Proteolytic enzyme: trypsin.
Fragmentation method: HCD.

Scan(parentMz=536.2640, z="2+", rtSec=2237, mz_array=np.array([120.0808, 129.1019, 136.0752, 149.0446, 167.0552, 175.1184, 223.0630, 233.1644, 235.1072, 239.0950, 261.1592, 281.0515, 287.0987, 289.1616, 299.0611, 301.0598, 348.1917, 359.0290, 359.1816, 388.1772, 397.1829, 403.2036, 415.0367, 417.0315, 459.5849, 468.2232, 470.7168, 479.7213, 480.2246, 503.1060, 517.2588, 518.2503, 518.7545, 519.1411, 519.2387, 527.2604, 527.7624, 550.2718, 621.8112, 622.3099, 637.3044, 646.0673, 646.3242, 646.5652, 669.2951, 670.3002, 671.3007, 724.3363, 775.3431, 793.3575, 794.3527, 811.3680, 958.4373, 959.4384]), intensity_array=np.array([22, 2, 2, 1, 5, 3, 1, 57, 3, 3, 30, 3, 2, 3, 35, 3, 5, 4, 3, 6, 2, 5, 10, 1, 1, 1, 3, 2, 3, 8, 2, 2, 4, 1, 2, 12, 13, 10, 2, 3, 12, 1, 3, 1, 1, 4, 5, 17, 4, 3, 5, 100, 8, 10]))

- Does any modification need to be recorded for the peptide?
  No, there is none to report.

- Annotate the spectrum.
  811.3680 -> y8 | 233.1644 -> a2 | 261.1592 -> b2 | 120.0808 -> F immonium | 724.3363 -> y7 | 527.7624 -> prec-H2O 2+ iso1 | 637.3044 -> y6 | 527.2604 -> prec-H2O 2+ | 550.2718 -> y5 | 959.4384 -> y9 iso1 | 958.4373 -> y9 | 403.2036 -> y4 | 348.1917 -> b3 | 289.1616 -> y3 | 470.7168 -> y9-H2O 2+ | 793.3575 -> y8-H2O | 235.1072 -> int(FS) | 175.1184 -> y1 | 397.1829 -> y8-H2O 2+ | 479.7213 -> y9 2+

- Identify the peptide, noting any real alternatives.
  LFSSSFNGGR, 99%

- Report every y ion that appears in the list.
  y1, y3, y4, y5, y6, y7, y8 and y9.